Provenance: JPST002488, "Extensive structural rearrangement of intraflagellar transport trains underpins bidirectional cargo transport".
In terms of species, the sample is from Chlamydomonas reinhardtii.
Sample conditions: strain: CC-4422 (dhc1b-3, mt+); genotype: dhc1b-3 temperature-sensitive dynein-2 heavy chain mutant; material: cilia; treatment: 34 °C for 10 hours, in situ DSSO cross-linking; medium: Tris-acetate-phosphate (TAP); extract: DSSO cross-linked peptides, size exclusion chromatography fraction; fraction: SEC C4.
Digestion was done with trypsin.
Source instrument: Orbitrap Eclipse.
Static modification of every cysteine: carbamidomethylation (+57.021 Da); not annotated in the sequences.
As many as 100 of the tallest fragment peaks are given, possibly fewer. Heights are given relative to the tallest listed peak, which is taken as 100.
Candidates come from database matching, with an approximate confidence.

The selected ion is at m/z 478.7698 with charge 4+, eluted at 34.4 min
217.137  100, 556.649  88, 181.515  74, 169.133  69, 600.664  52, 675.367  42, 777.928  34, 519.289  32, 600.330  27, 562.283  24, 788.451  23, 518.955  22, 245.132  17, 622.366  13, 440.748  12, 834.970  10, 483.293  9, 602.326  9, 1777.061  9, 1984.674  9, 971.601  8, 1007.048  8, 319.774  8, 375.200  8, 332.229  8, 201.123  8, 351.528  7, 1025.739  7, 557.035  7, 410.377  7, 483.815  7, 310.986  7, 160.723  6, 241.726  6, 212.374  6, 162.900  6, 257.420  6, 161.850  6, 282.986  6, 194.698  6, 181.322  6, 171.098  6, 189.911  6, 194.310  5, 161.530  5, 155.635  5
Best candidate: LMLSSHVDKILLDDKGK
Probability correct: 0.99
Mods: none | Chemical formula: C84H146N22O26S | Theoretical neutral mass: 1911.0499 Da | Precursor mass error: +0.1 ppm | Matched intensity: 58% | Bond coverage: 8 of 16 | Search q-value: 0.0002 | Protein: Amine oxidase domain-containing protein (CHLRE_16g674950v5, A8J3K3) | Protein positions: 298-314 | Measured neutral mass: 1911.050 Da | Residues whose order the peaks leave open: S4-H6, V7-I10, K15-K17
Marked peaks:
201.123: internal LS
217.137: a2
245.132: b2
332.229: y3
518.955: y14 3+
519.289: y14 3+ isotope
556.649: y15 3+
562.283: y5
600.330: y16 3+
600.664: y16 3+ isotope
622.366: y11 2+
675.367: y6
777.928: y14 2+
788.451: y7